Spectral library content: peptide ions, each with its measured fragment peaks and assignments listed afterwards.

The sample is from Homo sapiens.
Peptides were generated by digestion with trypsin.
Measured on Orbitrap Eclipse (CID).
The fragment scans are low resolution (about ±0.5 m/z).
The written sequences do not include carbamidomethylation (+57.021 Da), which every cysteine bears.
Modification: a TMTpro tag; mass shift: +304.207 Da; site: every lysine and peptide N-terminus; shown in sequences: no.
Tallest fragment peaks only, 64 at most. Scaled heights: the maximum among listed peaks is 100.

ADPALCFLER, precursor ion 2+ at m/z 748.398
1342.61 = 3
1341.58 = 11
1340.62 = 10
1339.67 = 9
1338.54 = 7
1337.59 = 6
1336.59 = 7
1335.55 = 7
1334.56 = 4
1321.57 = 6 <b9>
1266.53 = 3
1192.52 = 3 <b8>
1120.48 = 6 <y9>
1044.47 = 4
1006.41 = 28 <y8 isotope>
1005.47 = 100 <y8>
945.49 = 4
843.33 = 6
841.30 = 3
839.01 = 5
830.10 = 3
829.20 = 7
828.26 = 3
793.35 = 6
772.33 = 3 <b5>
739.48 = 3
736.91 = 3
732.55 = 5
731.33 = 6
730.38 = 12
727.48 = 8
726.53 = 5
724.50 = 4
720.38 = 8
716.60 = 3
715.53 = 6
708.87 = 3
704.43 = 4
703.03 = 6
702.18 = 3
691.56 = 3
677.42 = 4
666.99 = 3
659.34 = 5 <b4>
647.37 = 4
635.43 = 3
634.36 = 3
633.36 = 4
626.06 = 3
619.22 = 5
606.92 = 3
588.35 = 3 <b3>
586.18 = 4
585.25 = 3
564.36 = 5 <y4>
563.48 = 3
562.38 = 3
507.38 = 3
492.19 = 6 <b2 isotope>
491.26 = 62 <b2>
490.33 = 3
461.44 = 3
451.31 = 11
376.25 = 3 <b1>
Match probability: 99%

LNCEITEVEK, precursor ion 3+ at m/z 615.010
1164.48 = 6 <b7>
952.67 = 11
935.42 = 5 <b5 isotope>
934.46 = 15 <b5>
904.02 = 18
903.16 = 57
821.36 = 6 <b4>
790.97 = 31
790.05 = 100
781.54 = 13
780.74 = 14
739.57 = 11
730.50 = 7
697.89 = 6
696.99 = 34 <b9²⁺>
696.15 = 5
679.42 = 20 <y3>
669.81 = 28
669.12 = 55
663.35 = 10
661.42 = 9 <y3-H2O>
652.52 = 10
651.45 = 10
636.49 = 6
635.61 = 45
632.42 = 54 <b8²⁺>
629.65 = 8
605.89 = 28
603.41 = 6
602.57 = 16
601.45 = 6
597.34 = 13
596.65 = 16
593.92 = 5
592.06 = 5
587.41 = 10
583.32 = 12
582.59 = 22 <b7²⁺>
581.44 = 14 <y2 isotope>
580.34 = 78 <y2>
579.41 = 8
574.79 = 5
573.86 = 89 <b7-H2O²⁺>
569.22 = 6
566.35 = 5
564.48 = 6
562.40 = 6 <y2-H2O>
553.41 = 19
552.34 = 50
551.27 = 6
538.30 = 6
518.35 = 12 <b6²⁺>
515.39 = 10 <b2-NH3>
509.41 = 26 <b6-H2O²⁺>
481.29 = 8
467.89 = 23 <b5²⁺>
455.34 = 6 <y5²⁺>
452.33 = 16 <y1 isotope>
451.31 = 79 <y1>
440.35 = 5
439.41 = 49
430.43 = 13
326.20 = 7
276.73 = 5
Match probability: 99%

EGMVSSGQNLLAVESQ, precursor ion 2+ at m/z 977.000
1719.91 = 19 <b14>
1591.82 = 25 <b13 isotope>
1590.86 = 100 <b13>
1491.79 = 56 <b12>
1421.77 = 14 <b11 isotope>
1420.76 = 73 <b11>
1307.67 = 40 <b10>
1232.62 = 24 <y12>
1213.21 = 12
1194.71 = 11 <b9>
1163.75 = 12
1157.09 = 12
1121.74 = 17
1080.55 = 15 <b8>
1079.45 = 11
1078.61 = 15
1077.86 = 11
1070.51 = 11
1069.67 = 17
1058.66 = 13 <y10>
1043.59 = 16
959.35 = 25
958.54 = 12
956.74 = 11
955.61 = 22
950.74 = 11
949.78 = 13
948.58 = 15
946.34 = 14
945.34 = 19
944.31 = 34
941.45 = 13
939.08 = 11
938.18 = 33
936.51 = 10
933.73 = 10
932.50 = 16
927.75 = 16
911.58 = 16
904.64 = 14
903.90 = 36
901.31 = 14
895.53 = 20 <b6>
889.75 = 12
874.72 = 23
860.61 = 40
857.59 = 12
845.53 = 11
839.65 = 11
808.59 = 20
796.02 = 95
792.44 = 15
789.69 = 12
787.19 = 10
746.53 = 76
737.68 = 11
721.44 = 39 <b4>
710.98 = 28
654.45 = 14
646.39 = 17 <y6>
533.27 = 23 <y5>
462.18 = 12 <y4>
451.37 = 16
363.17 = 18 <y3>
Match probability: 99%